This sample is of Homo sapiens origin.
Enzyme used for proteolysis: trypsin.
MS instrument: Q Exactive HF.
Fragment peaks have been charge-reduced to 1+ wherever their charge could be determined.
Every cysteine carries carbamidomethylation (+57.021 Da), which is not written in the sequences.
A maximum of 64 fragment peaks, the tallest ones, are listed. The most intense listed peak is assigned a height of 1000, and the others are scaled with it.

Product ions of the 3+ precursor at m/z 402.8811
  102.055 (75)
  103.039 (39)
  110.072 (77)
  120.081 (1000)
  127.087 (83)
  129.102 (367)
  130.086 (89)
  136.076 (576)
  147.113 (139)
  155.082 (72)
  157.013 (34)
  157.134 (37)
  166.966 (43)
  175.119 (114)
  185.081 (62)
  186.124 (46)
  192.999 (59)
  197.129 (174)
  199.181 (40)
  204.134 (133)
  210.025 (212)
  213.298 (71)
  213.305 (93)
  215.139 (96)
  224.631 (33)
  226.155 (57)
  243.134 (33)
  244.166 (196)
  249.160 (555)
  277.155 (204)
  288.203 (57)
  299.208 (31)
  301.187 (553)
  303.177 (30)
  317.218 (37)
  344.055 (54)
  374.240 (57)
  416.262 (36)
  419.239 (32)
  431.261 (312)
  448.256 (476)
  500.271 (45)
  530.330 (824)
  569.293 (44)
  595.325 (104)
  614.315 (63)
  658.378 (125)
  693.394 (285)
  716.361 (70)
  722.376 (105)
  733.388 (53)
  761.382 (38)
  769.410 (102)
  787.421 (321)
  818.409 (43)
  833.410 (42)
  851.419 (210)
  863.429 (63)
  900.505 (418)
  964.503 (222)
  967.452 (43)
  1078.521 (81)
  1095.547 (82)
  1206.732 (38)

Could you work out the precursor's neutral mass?
1205.621 Da, calculated as (m/z − 1.00728) × 3.

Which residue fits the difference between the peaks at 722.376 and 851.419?
The gap comes to 129.043. The residue that fits is glutamate (E), residue mass 129.043.

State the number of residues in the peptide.
It contains 9 residues.

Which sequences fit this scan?
ELLEM[Oxidation]RPFR (prob. 0.95)

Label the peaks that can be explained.
102.055 -> a_1, 120.081 -> immonium F, 175.119 -> y_1, 215.139 -> a_2, 243.134 -> b_2, 419.239 -> y_3, 658.378 -> y_5-CH4SO, 722.376 -> y_5, 787.421 -> y_6-CH4SO, 833.410 -> y_6-H2O, 851.419 -> y_6, 900.505 -> y_7-CH4SO, 964.503 -> y_7

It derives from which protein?
Actin-related protein 5 (ACTR5, Q9H9F9), residues 510 to 518.

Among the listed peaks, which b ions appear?
b2.

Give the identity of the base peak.
For m/z 120.081, the assignment is immonium F: the immonium ion of phenylalanine.

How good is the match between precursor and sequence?
The computed m/z is 402.8815; the error is therefore -1.0 ppm.